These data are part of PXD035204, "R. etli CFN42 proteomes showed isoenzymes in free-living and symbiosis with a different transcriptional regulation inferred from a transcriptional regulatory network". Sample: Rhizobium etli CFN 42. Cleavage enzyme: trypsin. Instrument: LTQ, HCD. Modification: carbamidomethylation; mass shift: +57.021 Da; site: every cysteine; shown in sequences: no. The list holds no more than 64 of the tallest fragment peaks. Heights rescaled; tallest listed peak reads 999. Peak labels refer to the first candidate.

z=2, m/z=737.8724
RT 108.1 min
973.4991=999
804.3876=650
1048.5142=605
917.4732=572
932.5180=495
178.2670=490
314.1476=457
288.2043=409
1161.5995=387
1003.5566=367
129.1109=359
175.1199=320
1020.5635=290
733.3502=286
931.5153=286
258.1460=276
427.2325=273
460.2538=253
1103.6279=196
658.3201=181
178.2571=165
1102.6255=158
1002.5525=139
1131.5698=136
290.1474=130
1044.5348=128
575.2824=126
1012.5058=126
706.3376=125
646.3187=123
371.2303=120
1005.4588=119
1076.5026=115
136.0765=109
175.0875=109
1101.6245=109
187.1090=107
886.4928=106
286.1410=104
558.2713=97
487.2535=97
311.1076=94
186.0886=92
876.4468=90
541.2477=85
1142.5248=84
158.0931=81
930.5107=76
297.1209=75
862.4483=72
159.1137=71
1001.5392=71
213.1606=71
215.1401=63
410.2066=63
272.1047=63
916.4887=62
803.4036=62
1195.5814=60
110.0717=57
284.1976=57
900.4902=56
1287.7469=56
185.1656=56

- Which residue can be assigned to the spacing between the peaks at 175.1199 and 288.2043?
  Peak-to-peak difference 113.0844; matches leucine or isoleucine (L/I), residue mass 113.0841.

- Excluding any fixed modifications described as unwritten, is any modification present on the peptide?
  Yes, specifically deamidation on N10.

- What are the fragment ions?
  y1 (175.1199), y2 (288.2043), y4 (460.2538), y5 (575.2824), y6 (646.3187), y7 (733.3502), y8 (804.3876), y9 (917.4732), y10 (1048.5142), y11 (1161.5995), b2 (186.0886), b3 (314.1476), b4 (427.2325), b5 (558.2713), b3-NH3 (297.1209), b4-NH3 (410.2066), b5-NH3 (541.2477), a2 (158.0931), int GDL (286.1410)

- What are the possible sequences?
  NAQLMIASAN[Deamidated]GDLR (prob. 0.99)